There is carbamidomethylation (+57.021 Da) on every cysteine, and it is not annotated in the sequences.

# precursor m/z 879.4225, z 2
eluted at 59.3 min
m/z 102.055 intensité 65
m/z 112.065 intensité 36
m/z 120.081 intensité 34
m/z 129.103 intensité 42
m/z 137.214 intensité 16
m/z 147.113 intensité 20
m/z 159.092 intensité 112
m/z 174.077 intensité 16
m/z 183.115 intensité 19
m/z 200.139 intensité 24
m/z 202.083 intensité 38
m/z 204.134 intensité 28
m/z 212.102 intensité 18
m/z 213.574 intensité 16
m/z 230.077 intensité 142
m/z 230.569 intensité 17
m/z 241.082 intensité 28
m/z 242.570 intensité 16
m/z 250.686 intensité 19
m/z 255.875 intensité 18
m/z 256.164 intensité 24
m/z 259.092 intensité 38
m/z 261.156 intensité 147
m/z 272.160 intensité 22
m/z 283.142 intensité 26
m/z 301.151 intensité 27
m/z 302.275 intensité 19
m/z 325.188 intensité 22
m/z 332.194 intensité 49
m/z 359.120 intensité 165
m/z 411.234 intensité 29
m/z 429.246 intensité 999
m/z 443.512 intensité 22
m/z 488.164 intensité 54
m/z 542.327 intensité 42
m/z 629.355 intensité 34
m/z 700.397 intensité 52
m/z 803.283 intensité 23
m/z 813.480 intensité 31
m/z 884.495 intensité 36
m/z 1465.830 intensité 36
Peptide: NDEEWEAALASIPAGGK
Est. probability: 99%
Mods: none | Formula: C76H116N20O28 | Explained intensity: 83%
Explained peaks:
- y1, 147.11
- y2, 204.13
- y3, 261.16
- y4, 332.19
- y5, 429.25
- y6, 542.33
- y7, 629.36
- y8, 700.40
- y9, 813.48
- b2, 230.08
- b3, 359.12
- b4, 488.16
- b6, 803.28
- y1-H2O, 129.10
- a2, 202.08
- internal EE-H2O, 241.08
- internal AAL, 256.16
- internal EE, 259.09
- internal LAS, 272.16
- internal PAGG, 283.14
- Imm-E, 102.06
- Imm-W, 159.09

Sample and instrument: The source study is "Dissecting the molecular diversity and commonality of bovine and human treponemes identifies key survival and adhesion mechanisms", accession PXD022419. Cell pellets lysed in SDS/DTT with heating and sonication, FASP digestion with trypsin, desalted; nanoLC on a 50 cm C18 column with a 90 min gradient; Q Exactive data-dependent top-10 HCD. Recorded for this sample: organism: Treponema pedis; material: cell pellet. Digest: trypsin. The instrument was Q Exactive.